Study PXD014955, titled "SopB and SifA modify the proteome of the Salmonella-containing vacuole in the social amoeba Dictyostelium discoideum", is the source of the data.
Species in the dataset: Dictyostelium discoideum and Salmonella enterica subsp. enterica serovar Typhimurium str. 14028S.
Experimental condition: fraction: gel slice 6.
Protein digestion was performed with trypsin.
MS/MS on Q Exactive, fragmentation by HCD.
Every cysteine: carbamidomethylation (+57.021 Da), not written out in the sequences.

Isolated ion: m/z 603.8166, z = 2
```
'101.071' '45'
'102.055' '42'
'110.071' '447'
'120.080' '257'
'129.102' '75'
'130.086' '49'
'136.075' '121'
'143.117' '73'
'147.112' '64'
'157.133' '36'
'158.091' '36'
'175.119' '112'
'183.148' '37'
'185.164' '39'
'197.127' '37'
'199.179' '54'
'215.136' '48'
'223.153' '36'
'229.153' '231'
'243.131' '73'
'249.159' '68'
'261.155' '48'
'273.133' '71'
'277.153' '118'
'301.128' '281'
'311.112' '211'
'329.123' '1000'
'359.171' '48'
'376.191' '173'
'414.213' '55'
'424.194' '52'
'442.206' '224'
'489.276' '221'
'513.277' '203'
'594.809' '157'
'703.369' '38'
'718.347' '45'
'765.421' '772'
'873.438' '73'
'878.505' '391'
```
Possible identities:
1) [Formyl]-YHIYLLGSGR | 0.75
Precursor neutral mass: 1205.619 Da
Assigned peaks: imm(H) at 110.071, imm(Y) at 136.075, y1-NH3 at 158.091, y1 at 175.119, int IY-CO at 249.159, int IY at 277.153, a2 at 301.128, b2-H2O at 311.112, b2 at 329.123, y4 at 376.191, a3 at 414.213, b3-H2O at 424.194, b3 at 442.206, y5 at 489.276, p-H2O++ at 594.809, b5 at 718.347, y7 at 765.421, y8 at 878.505